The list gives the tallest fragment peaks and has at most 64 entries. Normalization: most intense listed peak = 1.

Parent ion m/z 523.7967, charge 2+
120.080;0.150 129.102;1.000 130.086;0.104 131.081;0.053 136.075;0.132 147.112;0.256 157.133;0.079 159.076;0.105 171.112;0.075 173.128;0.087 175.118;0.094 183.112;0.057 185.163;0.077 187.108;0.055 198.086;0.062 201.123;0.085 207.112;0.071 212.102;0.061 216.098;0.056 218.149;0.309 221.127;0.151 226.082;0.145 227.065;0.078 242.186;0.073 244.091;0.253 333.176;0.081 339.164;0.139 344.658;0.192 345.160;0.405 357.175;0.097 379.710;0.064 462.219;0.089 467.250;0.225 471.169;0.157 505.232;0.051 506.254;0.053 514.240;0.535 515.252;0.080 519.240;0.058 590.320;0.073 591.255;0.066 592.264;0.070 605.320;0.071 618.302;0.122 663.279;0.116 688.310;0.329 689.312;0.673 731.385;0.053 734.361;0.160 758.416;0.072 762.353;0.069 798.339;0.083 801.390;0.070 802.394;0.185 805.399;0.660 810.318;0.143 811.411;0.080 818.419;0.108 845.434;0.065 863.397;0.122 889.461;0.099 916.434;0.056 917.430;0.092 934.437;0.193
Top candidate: LKAEELSTR
Confidence in the match: 0.90
Mods: none | Molecular formula: C44H79N13O16 | Precursor error: +2.0 ppm | Matched intensity: 13% | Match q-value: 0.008 | Protein: RNA helicase (ddx-46, Q965K2) | Location: 792-800 | Protein's organism: Caenorhabditis elegans | Measured neutral mass: 1045.579 Da
Ions assigned: y1 175.118, b2 242.186, y8^2+ 467.250, y5 605.320, y6 734.361, y7 805.399

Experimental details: The biological source of the sample is Caenorhabditis elegans. The sample: material: embryos; treatment: heat stress (26 °C); extract: GFP-Trap immunoprecipitation. Proteolysis: trypsin. Instrument used: Orbitrap Exploris 480. Fragmentation used: HCD.